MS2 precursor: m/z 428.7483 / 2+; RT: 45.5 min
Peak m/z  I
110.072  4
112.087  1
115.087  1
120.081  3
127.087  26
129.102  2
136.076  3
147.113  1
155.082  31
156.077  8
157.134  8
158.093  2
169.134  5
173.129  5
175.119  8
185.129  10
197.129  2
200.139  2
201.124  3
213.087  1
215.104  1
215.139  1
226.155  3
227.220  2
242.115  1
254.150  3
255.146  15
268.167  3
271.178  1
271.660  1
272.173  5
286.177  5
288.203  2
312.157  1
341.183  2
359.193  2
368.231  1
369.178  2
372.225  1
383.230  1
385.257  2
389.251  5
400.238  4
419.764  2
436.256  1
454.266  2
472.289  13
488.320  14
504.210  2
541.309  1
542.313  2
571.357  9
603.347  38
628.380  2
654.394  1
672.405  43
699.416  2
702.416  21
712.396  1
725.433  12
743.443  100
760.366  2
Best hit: GPVDVTLR
Probability: 99%
Runners-up: nothing close
Molecular formula: C37H65N11O12
Calculated monoisotopic mass: 855.4814 Da
Mass error: +0.7 ppm
Cleavages seen: 7 of 7
From protein: GMP reductase (gmpr2, Q1RLT1)
Fragment annotation:
603.347 y5
155.082 b2
127.087 a2
702.416 y6
488.320 y4
175.119 y1
389.251 y3
400.238 y7++
254.150 b3
226.155 a3
341.183 a4
369.178 b4
158.093 y1-NH3
288.203 y2
372.225 y3-NH3
271.178 y2-NH3
312.157 internal PVD
112.087 imm(R-NH3)

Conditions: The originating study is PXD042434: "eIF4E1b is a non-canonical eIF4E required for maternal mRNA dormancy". The material is from Danio rerio. enzyme=trypsin. The experiment used HCD for fragmentation.